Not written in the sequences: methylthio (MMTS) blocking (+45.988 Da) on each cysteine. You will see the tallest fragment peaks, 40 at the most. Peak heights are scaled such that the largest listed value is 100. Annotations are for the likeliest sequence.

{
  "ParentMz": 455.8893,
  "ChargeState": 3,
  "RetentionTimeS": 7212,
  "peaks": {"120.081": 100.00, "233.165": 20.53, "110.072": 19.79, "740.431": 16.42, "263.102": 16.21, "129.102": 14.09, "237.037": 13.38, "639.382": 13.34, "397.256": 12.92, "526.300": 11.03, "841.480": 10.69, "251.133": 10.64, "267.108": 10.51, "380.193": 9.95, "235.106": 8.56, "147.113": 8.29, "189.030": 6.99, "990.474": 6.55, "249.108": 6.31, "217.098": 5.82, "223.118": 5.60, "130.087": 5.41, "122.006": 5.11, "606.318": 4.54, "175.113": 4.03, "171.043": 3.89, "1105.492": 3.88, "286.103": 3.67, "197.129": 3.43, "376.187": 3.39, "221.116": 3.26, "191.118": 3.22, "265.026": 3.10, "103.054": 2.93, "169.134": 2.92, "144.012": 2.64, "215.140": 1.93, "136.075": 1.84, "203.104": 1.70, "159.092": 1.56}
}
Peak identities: {"y1 +K": 147.113, "y3 +HL": 397.256, "y4 +E": 526.300, "y5 +L": 639.382, "y6 +T": 740.431, "y7 +T": 841.480, "y8 +C": 990.474, "y9 +D": 1105.492, "b3 +LFD": 376.187, "y1-H2O": 129.102, "y1-NH3": 130.087, "a2": 233.165, "TL-H2O internal": 197.129, "TT internal": 203.104, "TL internal": 215.140, "FD-CO internal": 235.106, "FD internal": 263.102, "EH internal": 267.108, "LEH internal": 380.193, "Imm-H": 110.072, "Imm-F": 120.081}
Matches:
- LFDCTTLEHLK 0.99
Calculated mass: 1364.6468 Da
Precursor mass error: -0.6 ppm
Bond coverage: 8 of 10

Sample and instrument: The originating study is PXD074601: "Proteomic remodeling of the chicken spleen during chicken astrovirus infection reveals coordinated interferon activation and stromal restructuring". Taxon: Gallus gallus. Experimental condition: strain: specific-pathogen-free White Leghorn; material: spleen; time: 4 days post-infection. Peptides were produced with trypsin as the protease. Instrument of acquisition: Q Exactive.